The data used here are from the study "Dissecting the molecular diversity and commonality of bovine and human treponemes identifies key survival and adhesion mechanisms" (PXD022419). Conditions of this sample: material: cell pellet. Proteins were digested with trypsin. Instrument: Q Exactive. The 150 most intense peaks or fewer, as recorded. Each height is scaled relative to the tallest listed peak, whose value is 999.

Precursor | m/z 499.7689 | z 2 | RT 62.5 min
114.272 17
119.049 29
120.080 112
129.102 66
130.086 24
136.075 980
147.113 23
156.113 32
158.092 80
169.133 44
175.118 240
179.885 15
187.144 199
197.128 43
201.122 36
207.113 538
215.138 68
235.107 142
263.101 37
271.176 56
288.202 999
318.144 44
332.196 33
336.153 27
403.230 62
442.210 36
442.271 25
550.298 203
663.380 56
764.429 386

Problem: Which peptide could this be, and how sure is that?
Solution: {"AYTIFDLR": "confident"}

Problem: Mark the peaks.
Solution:
- 175.118: y1
- 288.202: y2
- 403.230: y3
- 550.298: y4
- 663.380: y5
- 332.196: y5++
- 764.429: y6
- 235.107: b2
- 336.153: b3
- 158.092: y1-NH3
- 271.176: y2-NH3
- 318.144: b3-H2O
- 207.113: a2
- 187.144: int(TI-CO)
- 197.128: int(TI-H2O)
- 215.138: int(TI)
- 263.101: int(FD)
- 120.080: imm(F)
- 136.075: imm(Y)

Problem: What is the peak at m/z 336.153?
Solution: m/z 336.153 is b3: the first 3 residues (AYT), charge 1+.

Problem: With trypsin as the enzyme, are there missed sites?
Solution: No.

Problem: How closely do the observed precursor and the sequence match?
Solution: The calculated m/z comes out at 499.7689, for an error of 0.0 ppm.